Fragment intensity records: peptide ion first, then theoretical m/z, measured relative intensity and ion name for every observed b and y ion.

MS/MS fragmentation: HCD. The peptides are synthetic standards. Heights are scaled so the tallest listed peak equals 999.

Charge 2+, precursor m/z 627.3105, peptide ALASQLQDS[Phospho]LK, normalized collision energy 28
(147.113, 130) y1
(185.128, 999) b2
(256.166, 260) b3
(260.197, 60) y2
(343.198, 60) b4
(427.195, 110) y3
(456.215, 70) y7++
(471.256, 50) b5
(499.731, 60) y8++
(535.250, 80) y9++
(542.222, 130) y4
(584.340, 60) b6
(670.281, 90) y5
(783.365, 500) y6
(911.423, 70) y7
(998.455, 689) y8
(1069.493, 939) y9

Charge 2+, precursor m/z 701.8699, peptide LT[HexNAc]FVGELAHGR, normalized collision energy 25
(232.140, 140) y2
(369.199, 200) y3
(370.196, 40) y7++
(418.218, 40) b2
(419.730, 30) y8++
(440.236, 210) y4
(493.264, 799) y9++
(553.320, 170) y5
(682.363, 140) y6
(739.385, 999) y7
(838.453, 320) y8
(985.521, 370) y9

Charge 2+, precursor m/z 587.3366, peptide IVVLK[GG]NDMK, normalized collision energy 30
(147.113, 70) y1
(213.160, 589) b2
(278.153, 110) y2
(312.228, 150) b3
(393.180, 20) y3
(425.312, 10) b4
(431.726, 60) y6++
(481.260, 210) y7++
(507.223, 150) y4
(530.795, 50) y8++
(667.450, 20) b5
(749.361, 380) y5
(862.445, 490) y6
(896.520, 10) b7
(961.514, 999) y7
(1060.582, 130) y8

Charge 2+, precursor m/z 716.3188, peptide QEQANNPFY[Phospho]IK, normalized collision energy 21
(147.113, 260) y1
(258.108, 220) b2
(260.197, 639) y2
(386.167, 130) b3
(457.204, 100) b4
(503.227, 330) y3
(523.739, 40) y8++
(571.247, 80) b5
(587.768, 320) y9++
(650.295, 60) y4
(652.290, 70) y10++
(685.290, 160) b6
(747.348, 999) y5
(861.391, 500) y6
(929.411, 140) b8
(975.434, 430) y7
(1046.471, 430) y8
(1172.441, 120) b9
(1174.529, 100) y9
(1285.525, 60) b10

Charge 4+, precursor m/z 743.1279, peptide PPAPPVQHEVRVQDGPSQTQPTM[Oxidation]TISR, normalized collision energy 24
(175.119, 10) y1
(262.151, 30) y2
(266.150, 20) b3
(375.235, 20) y3
(411.213, 340) y7++
(412.724, 30) b8++
(475.242, 20) y8++
(476.283, 30) y4
(477.246, 30) b9++
(525.766, 20) y9++
(526.780, 10) b10++
(536.615, 30) b15+++
(559.324, 20) b6
(568.965, 10) b16+++
(597.976, 90) b17+++
(604.830, 20) b11++
(623.318, 40) y5
(640.662, 170) b18+++
(674.345, 320) b19+++
(687.382, 20) b7
(710.348, 10) y13++
(717.031, 220) b20+++
(718.394, 60) b13++
(724.366, 60) y6
(775.907, 90) b14++
(804.418, 110) b15++
(821.419, 999) y7
(896.460, 120) b17++
(932.464, 20) b26+++
(949.477, 100) y8
(953.484, 20) b9
(960.490, 190) b18++
(1011.014, 100) b19++
(1050.525, 70) y9
(1052.552, 10) b10
(1075.043, 170) b20++